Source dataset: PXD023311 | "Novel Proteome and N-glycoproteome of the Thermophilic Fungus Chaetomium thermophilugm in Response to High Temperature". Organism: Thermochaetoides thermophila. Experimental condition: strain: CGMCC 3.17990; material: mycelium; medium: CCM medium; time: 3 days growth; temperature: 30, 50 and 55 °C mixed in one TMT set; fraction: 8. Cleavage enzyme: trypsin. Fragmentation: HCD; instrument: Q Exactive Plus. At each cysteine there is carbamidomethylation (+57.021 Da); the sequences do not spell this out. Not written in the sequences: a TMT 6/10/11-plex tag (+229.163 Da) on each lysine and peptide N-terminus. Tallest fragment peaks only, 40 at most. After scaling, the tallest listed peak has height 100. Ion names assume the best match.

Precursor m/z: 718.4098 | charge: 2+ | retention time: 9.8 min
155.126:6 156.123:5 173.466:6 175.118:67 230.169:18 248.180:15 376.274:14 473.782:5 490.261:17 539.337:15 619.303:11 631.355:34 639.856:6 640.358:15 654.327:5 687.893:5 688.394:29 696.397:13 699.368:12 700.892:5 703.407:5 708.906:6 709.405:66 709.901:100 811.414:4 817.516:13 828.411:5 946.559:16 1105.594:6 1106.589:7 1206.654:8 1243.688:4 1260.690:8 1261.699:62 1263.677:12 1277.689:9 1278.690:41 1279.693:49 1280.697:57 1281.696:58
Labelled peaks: {"175.118": "y1 +R", "490.261": "y4 +LSD", "619.303": "y5 +E", "1105.594": "y7 +KE", "817.516": "b3 +TKE", "946.559": "b4 +E", "473.782": "b4 2+", "1261.699": "b7 +LSD", "631.355": "b7 2+", "1243.688": "b7-H2O", "709.405": "p-H2O 2+", "709.901": "p-NH3 2+", "230.169": "whole tag", "1106.589": "y7 isotope"}
Putative IDs: {"TKEELSDR": "95%"}
Modified residues: only the fixed ones; Monoisotopic mass: 1434.8084 Da; Mass error: -2.3 ppm; Intensity explained: 51%; Cleavages seen: 4 of 7; From protein: DJ-1/PfpI domain-containing protein (CTHT_0033250, G0S5K2); Protein positions: 200-207; Precursor neutral mass: 1434.805 Da